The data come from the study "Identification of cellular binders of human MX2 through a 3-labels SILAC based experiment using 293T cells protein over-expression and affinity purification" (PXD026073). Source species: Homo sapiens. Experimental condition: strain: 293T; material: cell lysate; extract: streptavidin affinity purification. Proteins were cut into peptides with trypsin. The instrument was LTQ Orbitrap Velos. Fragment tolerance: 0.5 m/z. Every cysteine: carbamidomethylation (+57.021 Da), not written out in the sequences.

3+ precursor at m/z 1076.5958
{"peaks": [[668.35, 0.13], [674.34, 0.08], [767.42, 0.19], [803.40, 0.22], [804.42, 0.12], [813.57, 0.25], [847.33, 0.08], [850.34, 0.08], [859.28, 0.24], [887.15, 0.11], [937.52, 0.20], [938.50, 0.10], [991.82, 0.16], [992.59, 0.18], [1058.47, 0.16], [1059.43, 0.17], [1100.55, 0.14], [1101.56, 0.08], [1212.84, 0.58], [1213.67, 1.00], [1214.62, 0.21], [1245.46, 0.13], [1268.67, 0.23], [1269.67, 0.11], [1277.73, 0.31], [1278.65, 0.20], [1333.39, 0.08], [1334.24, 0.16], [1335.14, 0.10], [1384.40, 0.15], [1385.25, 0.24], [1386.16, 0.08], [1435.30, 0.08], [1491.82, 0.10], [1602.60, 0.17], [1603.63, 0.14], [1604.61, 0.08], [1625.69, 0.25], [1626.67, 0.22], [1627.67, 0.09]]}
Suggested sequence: K(+4)LDVTIEPSEEPLFPADELYGIVGANLK(+4)R(+6)
Match confidence: 0.99
Competing matches: none
Elemental formula: C140[13C]6H225[2H]8N35O46 | Theoretical neutral mass: 3226.7672 Da | Cleavages seen: 13 of 28 | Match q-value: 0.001 | Protein match: Methylcrotonoyl-CoA carboxylase beta chain, mitochondrial (MCCC2, Q9HCC0) | Protein positions: 299-327 | Measured neutral mass: 3226.766 Da
Peak labels: {"y6": 668.35, "b6": 674.34, "y7": 767.42, "b7": 803.40, "b7 13C": 804.42, "y15^2+": 813.57, "b15^2+": 850.34, "y16^2+": 887.15, "y9": 937.52, "y9 13C": 938.50, "y18^2+": 991.82, "y10": 1100.55, "y10 13C": 1101.56, "y22^2+": 1212.84, "y11": 1213.67, "y11 13C": 1214.62, "b11": 1245.46, "y23-18^2+": 1268.67, "y23^2+": 1277.73, "y24^2+": 1334.24, "y27^2+": 1491.82}